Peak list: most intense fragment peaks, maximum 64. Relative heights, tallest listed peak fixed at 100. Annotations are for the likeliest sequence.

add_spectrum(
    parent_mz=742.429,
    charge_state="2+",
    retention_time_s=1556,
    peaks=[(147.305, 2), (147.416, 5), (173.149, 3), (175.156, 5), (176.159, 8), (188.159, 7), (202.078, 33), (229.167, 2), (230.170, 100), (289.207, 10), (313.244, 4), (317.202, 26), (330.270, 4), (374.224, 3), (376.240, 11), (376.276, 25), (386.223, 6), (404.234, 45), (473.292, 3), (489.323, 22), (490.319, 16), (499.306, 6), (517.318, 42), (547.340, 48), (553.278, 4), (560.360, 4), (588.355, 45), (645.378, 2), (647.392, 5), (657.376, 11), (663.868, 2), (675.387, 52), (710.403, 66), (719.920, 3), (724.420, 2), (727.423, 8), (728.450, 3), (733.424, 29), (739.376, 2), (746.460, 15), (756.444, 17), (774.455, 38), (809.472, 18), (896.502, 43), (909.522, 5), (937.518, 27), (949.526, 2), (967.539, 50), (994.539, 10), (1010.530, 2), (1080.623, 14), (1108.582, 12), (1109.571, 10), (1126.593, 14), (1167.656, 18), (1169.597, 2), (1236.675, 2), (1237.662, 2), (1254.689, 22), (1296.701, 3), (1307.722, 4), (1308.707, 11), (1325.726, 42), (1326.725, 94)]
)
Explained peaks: intact tag at 230.170, y4 at 710.403, b5 at 675.387, y7 at 967.539, y3 at 547.340, b2 at 404.234, b4 at 588.355, y6 at 896.502, b3 at 517.318, b6 at 774.455, precursor-H2O^2+ at 733.424, b7 at 937.518, b1 at 317.202, y1 at 376.276, a3 at 489.323, y9 at 1167.656, y5 at 809.472, b6-H2O at 756.444, y2 at 490.319, a6 at 746.460, y8 at 1080.623, b9 at 1108.582, a2 at 376.240, b5-H2O at 657.376, b8 at 994.539, a1 at 289.207, b2-H2O at 386.223, b3-H2O at 499.306, a5 at 647.392, a7 at 909.522, a4 at 560.360, y2-NH3 at 473.292, y7-H2O at 949.526
Peptide candidates:
* [TMT6plex]-SSIASVYGNK[TMT6plex] (confidence 99%)
Monoisotopic mass: 1482.8448 Da
Intensity explained: 73%
Cleavages seen: 9 of 9
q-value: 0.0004
Specificity: one end was not made by the enzyme
Stretches of unproven order: none

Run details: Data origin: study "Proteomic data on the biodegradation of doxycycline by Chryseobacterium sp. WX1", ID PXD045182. The sample was taken from Chryseobacterium sp. P567. Protein digestion was performed with trypsin. Instrument: Orbitrap Exploris 480, HCD.